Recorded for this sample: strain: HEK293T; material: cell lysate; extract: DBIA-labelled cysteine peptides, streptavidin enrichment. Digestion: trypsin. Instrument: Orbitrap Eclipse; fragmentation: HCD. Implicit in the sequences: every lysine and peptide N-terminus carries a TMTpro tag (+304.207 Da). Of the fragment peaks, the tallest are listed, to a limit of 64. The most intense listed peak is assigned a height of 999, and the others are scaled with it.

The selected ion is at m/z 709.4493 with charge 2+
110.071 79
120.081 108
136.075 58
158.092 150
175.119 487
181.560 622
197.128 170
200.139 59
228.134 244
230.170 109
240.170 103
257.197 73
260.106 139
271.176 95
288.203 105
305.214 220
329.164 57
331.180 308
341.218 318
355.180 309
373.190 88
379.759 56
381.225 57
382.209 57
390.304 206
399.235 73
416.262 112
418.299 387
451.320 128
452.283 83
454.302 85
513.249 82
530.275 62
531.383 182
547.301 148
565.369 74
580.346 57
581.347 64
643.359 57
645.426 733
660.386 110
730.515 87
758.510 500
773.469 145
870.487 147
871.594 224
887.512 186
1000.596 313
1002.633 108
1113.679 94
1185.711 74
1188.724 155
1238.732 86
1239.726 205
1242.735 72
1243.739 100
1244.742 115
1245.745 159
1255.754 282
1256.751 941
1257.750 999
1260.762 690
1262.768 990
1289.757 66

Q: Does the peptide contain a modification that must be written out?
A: No, none to report.

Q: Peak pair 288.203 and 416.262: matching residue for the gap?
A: The two peaks differ by 128.059; this matches glutamine (Q), residue mass 128.059.

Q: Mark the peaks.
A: 175.12 -> y1; 288.20 -> y2; 416.26 -> y3; 547.30 -> y4; 660.39 -> y5; 773.47 -> y6; 887.51 -> y7; 1000.60 -> y8; 418.30 -> b1; 531.38 -> b2; 645.43 -> b3; 758.51 -> b4; 871.59 -> b5; 1002.63 -> b6; 158.09 -> y1-NH3; 271.18 -> y2-NH3; 399.24 -> y3-NH3; 530.28 -> y4-NH3; 643.36 -> y5-NH3; 870.49 -> y7-NH3; 390.30 -> a1; 730.52 -> a4; 341.22 -> LNI internal; 373.19 -> LMQ internal; 454.30 -> LNIL internal; 305.21 -> whole tag

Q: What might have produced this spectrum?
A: LLNILMQLR
Match confidence: 0.99
Other possibilities: none